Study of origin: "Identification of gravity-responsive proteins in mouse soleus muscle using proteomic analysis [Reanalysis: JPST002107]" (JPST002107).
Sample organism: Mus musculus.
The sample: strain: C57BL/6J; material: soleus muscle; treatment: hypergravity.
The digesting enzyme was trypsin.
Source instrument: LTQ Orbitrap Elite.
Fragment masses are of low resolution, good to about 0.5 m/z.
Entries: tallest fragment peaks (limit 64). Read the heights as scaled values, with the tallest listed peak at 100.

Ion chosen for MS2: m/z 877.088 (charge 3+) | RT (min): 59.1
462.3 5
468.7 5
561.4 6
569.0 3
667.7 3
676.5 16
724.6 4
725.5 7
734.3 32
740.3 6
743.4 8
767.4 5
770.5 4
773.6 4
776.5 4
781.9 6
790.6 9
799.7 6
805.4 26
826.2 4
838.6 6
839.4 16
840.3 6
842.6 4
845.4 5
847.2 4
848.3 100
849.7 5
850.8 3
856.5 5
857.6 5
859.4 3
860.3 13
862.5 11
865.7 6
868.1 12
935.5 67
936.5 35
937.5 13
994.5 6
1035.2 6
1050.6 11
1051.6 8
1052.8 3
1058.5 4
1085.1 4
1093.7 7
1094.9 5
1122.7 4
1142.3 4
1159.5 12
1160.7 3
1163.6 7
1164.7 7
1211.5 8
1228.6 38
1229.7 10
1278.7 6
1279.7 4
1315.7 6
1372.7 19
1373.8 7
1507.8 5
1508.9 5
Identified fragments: 462.3: y4, 561.4: y5 +V, 724.6: y6 +Y, 935.5: y8 +PN, 1050.6: y9 +D, 1163.6: y10 +L, 1278.7: y11 +D, 1507.8: y14 +GGD, 767.4: b6, 994.5: b8 +NL, 676.5: b12²⁺, 734.3: b13²⁺ +D, 790.6: b14²⁺ +L, 848.3: b15²⁺ +D, 1035.2: b18²⁺ +PNY, 936.5: y8+i, 1051.6: y9+i, 1279.7: y11+i, 1508.9: y14+i
Likeliest peptide: (+57.02)-TDLNHENLKGGDDLDPNYVLSSR
Chance of being right: 20%
Other possibilities: TDLNH(+57.02)ENLKGGDDLDPNYVLSSR - 20%; TDLNHENLK(+57.02)GGDDLDPNYVLSSR - 15%; TDLNHE(+57.02)NLKGGDDLDPNYVLSSR - 10%
The fragments leave the site open.
Neutral mass: 2628.242 Da